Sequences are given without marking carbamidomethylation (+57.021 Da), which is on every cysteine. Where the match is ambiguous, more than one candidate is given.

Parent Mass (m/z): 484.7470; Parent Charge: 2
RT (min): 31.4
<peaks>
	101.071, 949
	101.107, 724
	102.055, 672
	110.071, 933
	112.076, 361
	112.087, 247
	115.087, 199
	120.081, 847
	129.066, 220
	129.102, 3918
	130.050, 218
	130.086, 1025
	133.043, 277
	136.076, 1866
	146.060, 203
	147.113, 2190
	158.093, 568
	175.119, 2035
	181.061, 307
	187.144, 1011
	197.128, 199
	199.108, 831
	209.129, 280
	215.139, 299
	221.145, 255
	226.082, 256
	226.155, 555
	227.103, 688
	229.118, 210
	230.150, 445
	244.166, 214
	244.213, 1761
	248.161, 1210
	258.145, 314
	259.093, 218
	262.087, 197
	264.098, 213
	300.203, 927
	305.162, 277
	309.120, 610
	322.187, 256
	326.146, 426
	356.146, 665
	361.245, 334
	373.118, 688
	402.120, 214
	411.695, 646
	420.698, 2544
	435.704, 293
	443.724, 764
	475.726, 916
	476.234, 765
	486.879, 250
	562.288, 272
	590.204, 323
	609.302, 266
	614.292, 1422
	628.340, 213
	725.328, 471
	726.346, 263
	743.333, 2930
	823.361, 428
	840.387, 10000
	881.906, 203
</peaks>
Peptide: KPEEYFR - 99%
Mods: none; Chemical formula: C45H65N11O13; Monoisotopic mass: 967.4763 Da; Protein: Ras guanine nucleotide exchange factor glfB-like C-terminal domain-containing protein (EHI_009560, C4LZ31); Species: Entamoeba histolytica; Observed mass: 967.479 Da; Residues the ladder does not order: E4-Y5
What each peak is:
a(1): 101.107
imm(E): 102.055
imm(R-NH3): 112.087
imm(F): 120.081
imm(Y): 136.076
y(1)-NH3: 158.093
y(1): 175.119
int. PE-CO: 199.108
b(2)-NH3: 209.129
b(2): 226.155
int. PE: 227.103
int. EE: 259.093
y(2)-NH3: 305.162
y(2): 322.187
int. PEE: 356.146
y(6)-H2O^2: 411.695
y(6)^2: 420.698
precursor-NH3^2: 476.234
y(4): 614.292
y(5)-H2O: 725.328
y(5): 743.333
y(6)-NH3: 823.361
y(6): 840.387

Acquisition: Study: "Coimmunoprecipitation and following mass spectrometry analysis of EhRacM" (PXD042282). Organism(s): Entamoeba histolytica HM-1:IMSS. The sample: strain: HM-1:IMSS; material: trophozoites; genotype: HA-EhRacM overexpression; treatment: DSP crosslinking; medium: BIS medium; extract: anti-HA co-immunoprecipitation eluate. Proteolysis: trypsin. Data acquired on Orbitrap Fusion Lumos.